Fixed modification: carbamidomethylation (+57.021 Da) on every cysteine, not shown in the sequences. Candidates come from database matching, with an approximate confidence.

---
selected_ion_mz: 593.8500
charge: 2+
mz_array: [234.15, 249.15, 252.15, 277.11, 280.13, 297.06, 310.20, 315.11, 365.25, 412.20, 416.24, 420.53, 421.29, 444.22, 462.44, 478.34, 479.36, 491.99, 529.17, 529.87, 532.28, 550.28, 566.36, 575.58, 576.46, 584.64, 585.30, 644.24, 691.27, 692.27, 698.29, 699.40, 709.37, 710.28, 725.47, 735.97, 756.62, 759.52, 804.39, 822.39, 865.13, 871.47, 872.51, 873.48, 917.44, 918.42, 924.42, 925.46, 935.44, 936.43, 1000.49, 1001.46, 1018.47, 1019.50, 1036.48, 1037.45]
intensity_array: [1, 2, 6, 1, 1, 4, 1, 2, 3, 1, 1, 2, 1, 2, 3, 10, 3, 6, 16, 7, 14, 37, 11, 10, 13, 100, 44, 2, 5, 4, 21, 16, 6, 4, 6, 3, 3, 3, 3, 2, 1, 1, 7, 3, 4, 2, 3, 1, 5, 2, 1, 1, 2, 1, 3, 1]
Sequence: EGQFK(+4)DIITK(+4)
Reliability: 99%
Mods: a SILAC label on K5 and a SILAC label on K10
Share of listed intensity explained: 51%
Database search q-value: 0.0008
Neutral mass: 1185.685 Da
Residues the ladder does not order: G2-Q3, K5-D6
Matched peaks: 252.15 y(2)+ +TK(+4), 365.25 y(3)+ +I, 478.34 y(4)+ +I, 725.47 y(6)+ +K(+4)D, 872.51 y(7)+ +F, 529.17 y(9)++ +GQ, 709.37 b(6)+, 822.39 b(7)+ +I, 935.44 b(8)+ +I, 1036.48 b(9)+ +T, 297.06 b(3)-H2O+, 691.27 b(6)-H2O+, 804.39 b(7)-H2O+, 917.44 b(8)-H2O+, 1018.47 b(9)-H2O+, 566.36 a(5)+, 576.46 y(5)-NH3+ or b(5)-H2O+, 584.64 p-H2O++, 479.36 y(4)+ isotope, 873.48 y(7)+ isotope, 936.43 b(8)+ isotope, 1037.45 b(9)+ isotope

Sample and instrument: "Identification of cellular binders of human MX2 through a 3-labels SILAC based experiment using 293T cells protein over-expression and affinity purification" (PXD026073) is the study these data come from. The sample was taken from Homo sapiens. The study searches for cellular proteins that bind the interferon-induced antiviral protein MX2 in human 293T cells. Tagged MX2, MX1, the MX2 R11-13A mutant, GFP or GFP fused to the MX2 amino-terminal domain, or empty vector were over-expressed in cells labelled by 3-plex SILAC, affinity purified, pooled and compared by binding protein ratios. The sample: strain: 293T; material: cell lysate; extract: streptavidin affinity purification. Proteins were subjected to digestion with trypsin. The instrument in this experiment was LTQ Orbitrap Velos. Fragment masses are of low resolution, good to about 0.5 m/z.